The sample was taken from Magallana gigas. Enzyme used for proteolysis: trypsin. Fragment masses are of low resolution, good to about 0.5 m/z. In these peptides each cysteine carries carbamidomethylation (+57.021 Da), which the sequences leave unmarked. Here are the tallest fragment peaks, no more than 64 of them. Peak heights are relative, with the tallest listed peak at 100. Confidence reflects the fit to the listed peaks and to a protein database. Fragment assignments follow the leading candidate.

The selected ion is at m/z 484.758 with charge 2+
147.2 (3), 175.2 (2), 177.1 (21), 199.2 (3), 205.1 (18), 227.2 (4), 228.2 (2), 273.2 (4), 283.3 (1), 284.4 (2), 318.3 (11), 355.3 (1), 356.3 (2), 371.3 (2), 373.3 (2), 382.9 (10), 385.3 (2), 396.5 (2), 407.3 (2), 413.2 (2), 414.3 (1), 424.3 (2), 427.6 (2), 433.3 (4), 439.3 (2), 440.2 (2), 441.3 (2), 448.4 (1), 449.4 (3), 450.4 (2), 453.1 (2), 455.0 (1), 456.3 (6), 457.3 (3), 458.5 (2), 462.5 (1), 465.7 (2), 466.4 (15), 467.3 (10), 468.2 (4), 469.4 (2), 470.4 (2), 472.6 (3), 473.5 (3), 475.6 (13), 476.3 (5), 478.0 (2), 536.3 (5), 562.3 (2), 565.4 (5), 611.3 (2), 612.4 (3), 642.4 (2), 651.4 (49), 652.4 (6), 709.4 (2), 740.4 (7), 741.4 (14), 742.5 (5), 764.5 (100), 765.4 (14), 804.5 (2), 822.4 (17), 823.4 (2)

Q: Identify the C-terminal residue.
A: K, lysine.

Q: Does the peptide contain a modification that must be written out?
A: Modifications to report: none.

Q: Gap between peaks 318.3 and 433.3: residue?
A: Spacing 115.0 -> aspartate (D), residue mass 115.0.

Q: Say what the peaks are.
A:
y1: 147.2
y4: 536.3
y5: 651.4
y6: 764.5
y6++: 382.9
y7++: 456.3
b2: 205.1
b3: 318.3
b4: 433.3
b6: 709.4
b7: 822.4
b7-H2O: 804.5
a2: 177.1
parent-H2O++: 475.6
y5 iso1: 652.4
y6 iso1: 765.4
b7 iso1: 823.4

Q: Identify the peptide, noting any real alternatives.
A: {"GFLDEFIK": "99%"}

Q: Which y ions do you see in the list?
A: y1, y4, y5, y6 and y7.

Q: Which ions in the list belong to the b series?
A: b2, b3, b4, b6 and b7.